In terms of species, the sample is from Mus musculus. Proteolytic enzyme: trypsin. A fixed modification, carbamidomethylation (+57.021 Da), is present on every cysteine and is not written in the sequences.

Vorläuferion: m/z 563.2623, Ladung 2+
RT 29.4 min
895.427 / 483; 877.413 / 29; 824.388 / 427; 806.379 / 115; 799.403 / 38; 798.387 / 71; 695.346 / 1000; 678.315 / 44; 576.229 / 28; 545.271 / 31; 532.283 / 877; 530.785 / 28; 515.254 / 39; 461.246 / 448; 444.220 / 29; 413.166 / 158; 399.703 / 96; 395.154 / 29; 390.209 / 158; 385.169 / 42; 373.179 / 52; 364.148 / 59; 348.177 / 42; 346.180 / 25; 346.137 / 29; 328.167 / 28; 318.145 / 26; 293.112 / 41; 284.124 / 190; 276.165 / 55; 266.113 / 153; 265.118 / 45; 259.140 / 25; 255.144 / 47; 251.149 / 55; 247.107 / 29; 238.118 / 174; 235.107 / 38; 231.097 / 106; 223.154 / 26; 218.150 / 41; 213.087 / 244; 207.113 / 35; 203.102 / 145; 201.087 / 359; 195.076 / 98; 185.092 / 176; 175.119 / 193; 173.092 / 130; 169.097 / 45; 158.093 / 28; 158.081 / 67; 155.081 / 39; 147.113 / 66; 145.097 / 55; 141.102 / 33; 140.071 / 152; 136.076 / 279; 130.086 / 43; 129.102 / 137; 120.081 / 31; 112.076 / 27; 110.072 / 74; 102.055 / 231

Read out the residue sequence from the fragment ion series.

The neutral mass calculated from the precursor m/z 563.2623 and charge 2+ is 1124.510 Da.

The y ions, taken from the C-terminus, build up from water plus a proton (19.018):
y1 175.119: +156.101 = R
y2 276.165: +101.046 = T
y3 390.209: +114.044 = N
y4 461.246: +71.037 = A
y5 532.283: +71.037 = A
y6 695.346: +163.063 = Y
y7 824.388: +129.042 = E
y8 895.427: +71.039 = A
Last y ion to whole peptide (MH+): 230.09 = tentatively E + T, or M + V, order unknown

That gives [gap 230.09]AEYAANTR; these steps do not settle the rest.

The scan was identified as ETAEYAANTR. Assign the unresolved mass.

230.09: ET, 230.090 by calculation
Whole peptide: calculated 1124.510 Da, measured 1124.510.

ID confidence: secure
Fragment ions: 102.055 a1 | 136.076 imm(Y) | 145.097 int(TA-CO) | 155.081 int(TA-H2O) | 158.093 y1-NH3 | 173.092 int(TA) | 175.119 y1 | 201.087 int(AE) | 203.102 a2 | 207.113 int(YA-CO) | 213.087 b2-H2O | 231.097 b2 | 235.107 int(YA) | 259.140 y2-NH3 | 265.118 int(EY-CO) | 276.165 y2 | 284.124 b3-H2O | 293.112 int(EY) | 346.137 int(AEY-H2O) | 348.177 y6^2 | 364.148 int(AEY) | 373.179 y3-NH3 | 390.209 y3 | 413.166 b4-H2O | 444.220 y4-NH3 | 461.246 y4 | 515.254 y5-NH3 | 532.283 y5 | 576.229 b5-H2O | 678.315 y6-NH3 | 695.346 y6 | 806.379 y7-H2O | 824.388 y7 | 877.413 y8-H2O | 895.427 y8